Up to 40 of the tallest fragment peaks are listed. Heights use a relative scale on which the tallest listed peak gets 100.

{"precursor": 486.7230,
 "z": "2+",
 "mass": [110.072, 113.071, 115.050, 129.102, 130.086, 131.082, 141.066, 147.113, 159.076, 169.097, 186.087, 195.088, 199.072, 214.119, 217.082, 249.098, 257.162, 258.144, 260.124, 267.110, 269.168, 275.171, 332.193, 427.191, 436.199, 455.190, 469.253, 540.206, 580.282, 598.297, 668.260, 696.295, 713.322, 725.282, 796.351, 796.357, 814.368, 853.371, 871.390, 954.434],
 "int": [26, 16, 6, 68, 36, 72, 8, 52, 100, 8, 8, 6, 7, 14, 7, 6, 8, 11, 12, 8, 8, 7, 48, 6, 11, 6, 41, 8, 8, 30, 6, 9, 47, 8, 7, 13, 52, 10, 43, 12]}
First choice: TGTDEHGQK (0.99)
Formula: C38H61N13O17; Calculated mass: 971.4308 Da; Precursor mass error: +0.6 ppm; Share of listed intensity explained: 87%; Backbone bonds with an ion: 8 of 8; Protein: Methionine--tRNA ligase (metG, P37465); Protein positions: 50-58; Precursor neutral mass: 971.431 Da; Cleavage: one end was not made by the enzyme
Peaks accounted for: 110.07 Imm-H, 129.10 y1-H2O, 130.09 y1-NH3, 131.08 a2, 141.07 b2-H2O, 147.11 y1, 159.08 b2, 186.09 GQ internal, 195.09 HG internal, 199.07 TD-H2O internal, 217.08 TD internal, 249.10 EH-H2O internal, 257.16 y2-H2O, 258.14 y2-NH3, 260.12 b3, 267.11 EH internal, 275.17 y2, 332.19 y3, 427.19 y8-H2O²⁺, 436.20 y8²⁺, 469.25 y4, 580.28 y5-H2O, 598.30 y5, 696.30 y6-NH3, 713.32 y6, 796.36 y7-H2O, 814.37 y7, 871.39 y8

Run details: The sample was taken from Bacillus subtilis subsp. subtilis str. 168. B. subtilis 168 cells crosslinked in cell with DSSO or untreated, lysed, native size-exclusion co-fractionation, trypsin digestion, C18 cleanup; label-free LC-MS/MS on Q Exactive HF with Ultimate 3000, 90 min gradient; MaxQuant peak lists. Recorded for this sample: strain: 168. The protease used was trypsin.